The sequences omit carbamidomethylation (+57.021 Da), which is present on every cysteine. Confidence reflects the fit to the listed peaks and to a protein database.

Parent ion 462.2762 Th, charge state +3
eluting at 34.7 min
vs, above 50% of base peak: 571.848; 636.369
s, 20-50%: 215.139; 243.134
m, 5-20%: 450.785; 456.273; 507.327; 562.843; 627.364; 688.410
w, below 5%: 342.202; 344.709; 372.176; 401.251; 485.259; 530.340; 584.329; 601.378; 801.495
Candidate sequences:
  LEELVLSANRIK (prob. 0.99)
Molecular formula: C61H109N17O19
Error: -1.3 ppm
Cleavages seen: 8 of 11
Observed mass: 1383.807 Da
Residues whose order the peaks leave open: N9-K12
Fragment annotation: 215.14 -> a2 | 243.13 -> b2 | 342.20 -> int ELV | 344.71 -> y6 2+ | 372.18 -> b3 | 401.25 -> y7 2+ | 450.79 -> y8 2+ | 456.27 -> precursor-H2O 3+ | 485.26 -> b4 | 507.33 -> y9 2+ | 530.34 -> y4 | 562.84 -> y10-H2O 2+ | 571.85 -> y10 2+ | 584.33 -> b5 | 601.38 -> y5 | 627.36 -> y11-H2O 2+ | 636.37 -> y11 2+ | 688.41 -> y6 | 801.50 -> y7

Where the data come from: Experimental condition: run type: standard. Tandem mass spectra were obtained by HCD. Origin: chemical peptide synthesis.